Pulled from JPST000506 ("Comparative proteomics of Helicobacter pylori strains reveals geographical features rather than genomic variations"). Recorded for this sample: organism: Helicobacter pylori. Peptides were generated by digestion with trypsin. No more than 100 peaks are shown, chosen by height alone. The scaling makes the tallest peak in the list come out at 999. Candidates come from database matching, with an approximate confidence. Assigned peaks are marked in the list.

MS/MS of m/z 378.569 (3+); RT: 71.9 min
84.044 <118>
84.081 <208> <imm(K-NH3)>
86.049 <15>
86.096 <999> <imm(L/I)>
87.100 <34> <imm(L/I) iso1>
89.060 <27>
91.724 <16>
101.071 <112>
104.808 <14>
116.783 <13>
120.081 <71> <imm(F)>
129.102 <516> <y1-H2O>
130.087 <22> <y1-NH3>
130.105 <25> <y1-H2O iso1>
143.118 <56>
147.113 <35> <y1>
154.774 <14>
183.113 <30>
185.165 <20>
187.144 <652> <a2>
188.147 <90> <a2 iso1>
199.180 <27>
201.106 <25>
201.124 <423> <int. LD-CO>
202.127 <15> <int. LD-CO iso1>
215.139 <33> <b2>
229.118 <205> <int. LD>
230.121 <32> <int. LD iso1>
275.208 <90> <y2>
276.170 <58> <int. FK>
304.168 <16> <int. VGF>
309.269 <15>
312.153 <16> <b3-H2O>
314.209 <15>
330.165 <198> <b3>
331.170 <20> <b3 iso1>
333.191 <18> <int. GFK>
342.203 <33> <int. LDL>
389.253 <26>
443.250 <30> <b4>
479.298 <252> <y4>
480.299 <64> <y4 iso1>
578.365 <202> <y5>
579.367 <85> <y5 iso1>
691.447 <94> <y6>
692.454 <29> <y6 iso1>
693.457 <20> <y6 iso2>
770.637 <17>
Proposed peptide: TLDLIVGFKK (prob. 99%)
PTMs: none
Formula: C54H92N12O14
Theoretical neutral mass: 1132.6856 Da